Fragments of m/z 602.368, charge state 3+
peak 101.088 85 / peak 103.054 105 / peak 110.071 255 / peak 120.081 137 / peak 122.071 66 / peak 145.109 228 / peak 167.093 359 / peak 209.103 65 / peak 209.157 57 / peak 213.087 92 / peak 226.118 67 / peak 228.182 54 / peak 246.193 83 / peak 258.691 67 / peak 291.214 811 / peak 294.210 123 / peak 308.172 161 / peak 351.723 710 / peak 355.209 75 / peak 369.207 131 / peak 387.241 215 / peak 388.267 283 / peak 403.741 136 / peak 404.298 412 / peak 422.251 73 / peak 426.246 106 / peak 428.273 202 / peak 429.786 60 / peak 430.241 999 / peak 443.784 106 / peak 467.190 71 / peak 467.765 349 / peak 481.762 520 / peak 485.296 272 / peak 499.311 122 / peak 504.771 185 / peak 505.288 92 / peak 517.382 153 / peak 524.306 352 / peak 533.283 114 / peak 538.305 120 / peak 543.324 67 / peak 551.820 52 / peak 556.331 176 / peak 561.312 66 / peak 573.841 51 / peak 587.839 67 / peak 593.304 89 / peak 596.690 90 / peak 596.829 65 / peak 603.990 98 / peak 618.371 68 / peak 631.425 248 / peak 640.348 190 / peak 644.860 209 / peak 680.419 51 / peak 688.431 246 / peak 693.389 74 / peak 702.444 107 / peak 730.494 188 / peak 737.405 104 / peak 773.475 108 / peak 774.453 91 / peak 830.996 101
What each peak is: y1 +K[+144.1021] (291.21), y2 +L (404.30), y3 +L (517.38), y4 +N (631.43), y5 +V (730.49), y10^2 (688.43), y12^2 +GD (774.45), b3 +[+144.1021]-IGD (430.24), b4 +L (543.32), b5 +H[+57.0215] (737.41), b5^2 (369.21), b7^2 +PQ (481.76), b8^2 +I (538.31), b9^2 +V (587.84), b10^2 +N (644.86), precursor-NH3^3 (596.69), PQ internal (226.12), LH[+57.0215] internal (308.17), LH[+57.0215]PQ internal (533.28), imm H (110.07), cleaved tag (145.11)
Likeliest peptide: [+144.1021]-IGDLH[+57.0215]PQIVNLLK[+144.1021], probability 90%
Molecular formula: C77[13C]6H141N21[15N]2O21; Share of listed intensity explained: 47%; Cleavages seen: 10 of 12; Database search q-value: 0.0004; Protein's organism: Homo sapiens

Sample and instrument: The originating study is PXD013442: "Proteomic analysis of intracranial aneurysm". Taxonomy: Homo sapiens. Experimental condition: material: brain vessel tissue; groups in itraq mix: control and three intracranial aneurysm subgroups (pooled). Digestion of the proteins employed trypsin. Instrument = LTQ Orbitrap; fragmentation = HCD.